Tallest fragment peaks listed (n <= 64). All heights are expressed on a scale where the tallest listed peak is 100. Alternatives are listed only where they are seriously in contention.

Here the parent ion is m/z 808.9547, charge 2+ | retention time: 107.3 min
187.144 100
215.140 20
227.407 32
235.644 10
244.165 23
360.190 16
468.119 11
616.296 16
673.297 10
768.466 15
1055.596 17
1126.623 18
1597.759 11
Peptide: YTLLAGETPAVAAAIR
ID confidence: 60%
Measured neutral mass: 1615.895 Da
Peak assignments:
187.144 100 ?
215.140 20 ?
227.407 32 ?
235.644 10 ?
244.165 23 ?
360.190 16 b_3-H2O
468.119 11 ?
616.296 16 ?
673.297 10 ?
768.466 15 y_8
1055.596 17 y_11
1126.623 18 y_12
1597.759 11 ?

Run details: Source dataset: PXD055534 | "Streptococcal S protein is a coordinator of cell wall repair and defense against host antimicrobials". The sample was sourced from Streptococcus pneumoniae D39. Conditions of this sample: strain: D39; material: cell lysate; medium: C+Y medium; time: exponential phase (OD600 0.2); extract: GFP-Trap pull-down. Proteins were proteolysed with trypsin. Acquired on Orbitrap Exploris 480.